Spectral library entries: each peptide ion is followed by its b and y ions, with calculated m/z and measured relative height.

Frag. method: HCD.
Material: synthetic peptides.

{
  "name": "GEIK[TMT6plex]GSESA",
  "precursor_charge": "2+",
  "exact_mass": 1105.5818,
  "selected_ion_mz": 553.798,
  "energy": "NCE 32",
  "data": [[177.087, 100, "y(2)"], [187.071, 49, "b(2)"], [300.155, 11, "b(3)"], [306.130, 12, "y(3)"], [401.237, 14, "b(6)^2"], [460.766, 13, "y(7)^2"], [657.413, 95, "b(4)"], [714.435, 36, "b(5)"], [801.467, 52, "b(6)"], [807.441, 55, "y(6)"], [920.525, 21, "y(7)"], [930.509, 59, "b(7)"]]
}

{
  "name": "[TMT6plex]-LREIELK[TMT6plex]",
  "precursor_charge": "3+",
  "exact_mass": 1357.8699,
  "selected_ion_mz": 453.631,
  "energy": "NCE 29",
  "data": [[245.184, 11, "y(2)^2"], [250.181, 39, "b(2)^2"], [314.703, 51, "b(3)^2"], [343.254, 7, "b(1)"], [371.245, 14, "b(4)^2"], [376.276, 100, "y(1)"], [435.766, 83, "b(5)^2"], [489.360, 98, "y(2)"], [492.308, 16, "b(6)^2"], [499.355, 2, "b(2)"], [508.819, 4, "y(6)^2"], [618.402, 37, "y(3)"], [628.398, 1, "b(3)"], [731.486, 15, "y(4)"], [860.529, 6, "y(5)"], [870.525, 3, "b(5)"], [983.609, 2, "b(6)"]]
}

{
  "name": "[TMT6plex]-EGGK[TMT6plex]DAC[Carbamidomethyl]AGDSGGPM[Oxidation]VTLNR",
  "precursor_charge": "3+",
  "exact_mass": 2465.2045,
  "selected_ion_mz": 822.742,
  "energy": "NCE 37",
  "data": [[175.119, 23, "y(1)"], [289.162, 6, "y(2)"], [359.213, 19, "b(1)"], [402.246, 10, "y(3)"], [415.760, 4, "b(4)^2"], [416.234, 3, "b(2)"], [473.274, 100, "b(5)^2"], [503.294, 12, "y(4)"], [508.792, 11, "b(6)^2"], [588.808, 25, "b(7)^2"], [602.362, 9, "y(5)"], [624.326, 18, "b(8)^2"], [652.837, 9, "b(9)^2"], [710.351, 90, "b(10)^2"], [753.867, 17, "b(11)^2"], [782.377, 15, "b(12)^2"], [810.888, 49, "b(13)^2"], [859.414, 5, "b(14)^2"], [932.932, 5, "b(15)^2"], [945.541, 3, "b(5)"], [1047.525, 10, "y(10)"], [1054.507, 3, "y(19)^2"]]
}

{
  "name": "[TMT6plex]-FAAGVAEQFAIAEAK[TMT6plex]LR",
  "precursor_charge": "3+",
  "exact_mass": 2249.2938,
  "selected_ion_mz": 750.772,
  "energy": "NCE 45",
  "data": [[175.119, 26, "y(1)"], [288.203, 5, "y(2)"], [358.753, 5, "y(4)^2"], [377.239, 33, "b(1)"], [448.276, 34, "b(2)"], [458.793, 2, "y(6)^2"], [515.335, 3, "y(7)^2"], [519.313, 28, "b(3)"], [550.853, 3, "y(8)^2"], [576.334, 100, "b(4)"], [624.387, 2, "y(9)^2"], [645.461, 3, "y(3)"], [675.403, 84, "b(5)"], [688.417, 2, "y(10)^2"], [716.498, 20, "y(4)"], [746.440, 55, "b(6)"], [845.541, 10, "y(5)"], [875.482, 37, "b(7)"], [916.578, 31, "y(6)"], [1003.541, 20, "b(8)"], [1029.662, 20, "y(7)"], [1100.699, 23, "y(8)"], [1150.609, 4, "b(9)"], [1221.646, 3, "b(10)"], [1247.767, 14, "y(9)"], [1375.826, 6, "y(10)"], [1504.869, 4, "y(11)"], [1575.906, 5, "y(12)"]]
}

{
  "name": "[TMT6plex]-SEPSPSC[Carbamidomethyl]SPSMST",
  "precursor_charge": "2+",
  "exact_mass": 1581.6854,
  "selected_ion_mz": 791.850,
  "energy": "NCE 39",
  "data": [[104.052, 12, "immonium M"], [120.066, 4, "y(1)"], [207.098, 10, "y(2)"], [317.202, 16, "b(1)"], [446.245, 74, "b(2)"], [522.223, 9, "y(5)"], [543.298, 14, "b(3)"], [630.330, 100, "b(4)"], [727.382, 3, "b(5)"], [814.414, 24, "b(6)"], [974.445, 24, "b(7)"], [1061.477, 22, "b(8)"], [1245.562, 4, "b(10)"]]
}

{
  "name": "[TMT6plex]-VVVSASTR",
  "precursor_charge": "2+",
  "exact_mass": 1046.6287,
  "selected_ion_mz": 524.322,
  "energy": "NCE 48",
  "data": [[175.119, 100, "y(1)"], [276.167, 14, "y(2)"], [329.239, 98, "b(1)"], [363.199, 8, "y(3)"], [428.307, 88, "b(2)"], [434.236, 10, "y(4)"], [521.268, 15, "y(5)"], [527.375, 45, "b(3)"], [614.407, 45, "b(4)"], [620.336, 13, "y(6)"], [685.445, 14, "b(5)"], [719.405, 23, "y(7)"], [772.477, 5, "b(6)"]]
}

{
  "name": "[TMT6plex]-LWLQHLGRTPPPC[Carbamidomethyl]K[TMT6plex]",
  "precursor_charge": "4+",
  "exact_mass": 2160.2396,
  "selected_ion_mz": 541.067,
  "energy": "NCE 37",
  "data": [[317.183, 5, "y(3)^2"], [343.254, 34, "b(1)"], [365.710, 19, "y(4)^2"], [376.276, 67, "y(1)"], [411.919, 10, "b(8)^3"], [414.236, 14, "y(5)^2"], [445.601, 16, "b(9)^3"], [454.271, 37, "b(5)^2"], [464.597, 9, "y(10)^3"], [477.952, 9, "b(10)^3"], [510.303, 16, "b(11)^3"], [510.813, 6, "b(6)^2"], [529.334, 70, "b(2)"], [536.306, 54, "y(2)"], [539.324, 5, "b(7)^2"], [542.654, 19, "b(12)^3"], [571.321, 64, "y(8)^2"], [617.375, 9, "b(8)^2"], [627.863, 74, "y(9)^2"], [633.359, 100, "y(3)"], [642.418, 61, "b(3)"], [667.898, 13, "b(9)^2"], [696.393, 47, "y(10)^2"], [730.412, 28, "y(4)"], [760.422, 12, "y(11)^2"], [770.476, 64, "b(4)"], [827.465, 18, "y(5)"], [907.535, 4, "b(5)"], [928.512, 7, "y(6)"]]
}

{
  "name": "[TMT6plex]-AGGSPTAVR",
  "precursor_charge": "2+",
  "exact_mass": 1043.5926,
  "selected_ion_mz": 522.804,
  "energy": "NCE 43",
  "data": [[175.119, 100, "y(1)"], [301.207, 16, "b(1)"], [345.224, 10, "y(3)"], [358.229, 6, "b(2)"], [415.250, 12, "b(3)"], [502.282, 83, "b(4)"], [543.325, 10, "y(5)"], [700.383, 41, "b(6)"], [744.400, 31, "y(8)"], [771.420, 42, "b(7)"]]
}

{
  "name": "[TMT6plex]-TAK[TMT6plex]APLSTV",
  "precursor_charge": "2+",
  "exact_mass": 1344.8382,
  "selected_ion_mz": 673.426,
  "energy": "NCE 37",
  "data": [[118.086, 1, "y(1)"], [219.134, 10, "y(2)"], [306.166, 3, "y(3)"], [331.218, 20, "b(1)"], [402.255, 10, "b(2)"], [415.779, 97, "b(4)^2"], [464.305, 21, "b(5)^2"], [516.303, 14, "y(5)"], [520.847, 100, "b(6)^2"], [564.363, 92, "b(7)^2"], [587.340, 5, "y(6)"], [614.887, 41, "b(8)^2"], [759.513, 20, "b(3)"], [830.550, 19, "b(4)"], [944.598, 7, "y(7)"], [1015.635, 12, "y(8)"], [1040.687, 3, "b(6)"], [1127.719, 3, "b(7)"]]
}

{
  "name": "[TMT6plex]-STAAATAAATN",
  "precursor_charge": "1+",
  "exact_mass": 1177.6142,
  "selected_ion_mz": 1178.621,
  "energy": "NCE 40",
  "data": [[133.061, 3, "y(1)"], [234.108, 3, "y(2)"], [317.202, 28, "b(1)"], [418.250, 51, "b(2)"], [489.287, 88, "b(3)"], [560.324, 100, "b(4)"], [631.361, 67, "b(5)"], [732.409, 42, "b(6)"], [803.446, 21, "b(7)"], [874.483, 11, "b(8)"], [945.520, 2, "b(9)"]]
}

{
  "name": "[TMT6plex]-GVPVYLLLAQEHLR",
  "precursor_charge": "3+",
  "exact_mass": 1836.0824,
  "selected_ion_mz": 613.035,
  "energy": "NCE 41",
  "data": [[175.119, 18, "y(1)"], [213.135, 1, "y(3)^2"], [287.192, 7, "b(1)"], [288.203, 8, "y(2)"], [377.204, 3, "y(6)^2"], [386.260, 71, "b(2)"], [425.262, 19, "y(3)"], [433.746, 2, "y(7)^2"], [483.313, 8, "b(3)"], [554.305, 10, "y(4)"], [582.381, 100, "b(4)"], [682.363, 18, "y(5)"], [745.445, 92, "b(5)"], [753.400, 46, "y(6)"], [858.529, 30, "b(6)"], [866.484, 38, "y(7)"], [971.613, 5, "b(7)"], [979.568, 20, "y(8)"], [1092.652, 6, "y(9)"], [1255.716, 2, "y(10)"]]
}

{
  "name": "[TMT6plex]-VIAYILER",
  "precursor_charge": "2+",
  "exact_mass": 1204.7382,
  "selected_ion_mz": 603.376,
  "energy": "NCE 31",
  "data": [[175.119, 100, "y(1)"], [329.239, 52, "b(1)"], [417.246, 7, "y(3)"], [442.323, 15, "b(2)"], [513.360, 21, "b(3)"], [530.330, 6, "y(4)"], [676.423, 45, "b(4)"], [693.393, 7, "y(5)"], [764.430, 14, "y(6)"], [789.507, 44, "b(5)"], [877.514, 37, "y(7)"], [902.591, 14, "b(6)"], [1031.634, 12, "b(7)"]]
}

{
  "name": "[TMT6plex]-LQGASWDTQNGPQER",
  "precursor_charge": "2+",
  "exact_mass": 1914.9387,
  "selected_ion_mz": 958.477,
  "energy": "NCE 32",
  "data": [[175.119, 25, "y(1)"], [304.162, 3, "y(2)"], [343.254, 49, "b(1)"], [471.313, 37, "b(2)"], [528.334, 15, "b(3)"], [529.273, 8, "y(4)"], [586.294, 17, "y(5)"], [599.371, 25, "b(4)"], [686.403, 18, "b(5)"], [700.337, 9, "y(6)"], [787.353, 1, "y(14)^2"], [828.396, 7, "y(7)"], [872.483, 10, "b(6)"], [929.444, 100, "y(8)"], [987.510, 73, "b(7)"], [1044.470, 13, "y(9)"], [1088.557, 8, "b(8)"], [1216.616, 11, "b(9)"], [1230.550, 11, "y(10)"], [1317.582, 19, "y(11)"], [1330.659, 12, "b(10)"], [1387.680, 9, "b(11)"], [1388.619, 11, "y(12)"], [1445.640, 29, "y(13)"], [1573.699, 21, "y(14)"], [1612.792, 1, "b(13)"], [1741.834, 7, "b(14)"]]
}